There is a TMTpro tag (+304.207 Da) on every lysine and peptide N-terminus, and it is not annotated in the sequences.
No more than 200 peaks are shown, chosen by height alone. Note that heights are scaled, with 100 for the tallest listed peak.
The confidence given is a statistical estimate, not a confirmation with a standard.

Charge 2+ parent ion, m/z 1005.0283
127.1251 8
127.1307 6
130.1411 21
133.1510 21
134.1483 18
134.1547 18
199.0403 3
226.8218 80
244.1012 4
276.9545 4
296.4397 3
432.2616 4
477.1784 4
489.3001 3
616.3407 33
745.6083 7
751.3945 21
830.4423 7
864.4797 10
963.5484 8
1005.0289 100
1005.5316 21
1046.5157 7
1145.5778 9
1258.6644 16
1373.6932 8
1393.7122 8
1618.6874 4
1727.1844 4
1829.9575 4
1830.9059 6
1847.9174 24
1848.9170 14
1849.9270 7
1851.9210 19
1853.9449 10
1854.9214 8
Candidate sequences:
#1 PSFDIVSEVDLQEAR: 0.99
Modified residues: only the fixed ones; Formula: C82[13C]7H142N20[15N]2O30; Calculated monoisotopic mass: 2008.0438 Da; Share of listed intensity explained: 62%; Observed mass: 2008.042 Da
Ions assigned:
127.13  tag reporter
127.13  tag reporter
130.14  tag reporter
133.15  tag reporter
134.15  tag reporter
134.15  tag reporter
489.30  b2
616.34  y5
751.39  b4
830.44  y7
864.48  b5
963.55  b6
1005.03  precursor²⁺
1005.53  precursor²⁺ M+1
1046.52  y9
1145.58  y10
1258.66  y11
1373.69  y12
1393.71  b10

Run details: The proteins were cleaved with trypsin. Spectra were acquired on Orbitrap Fusion Lumos.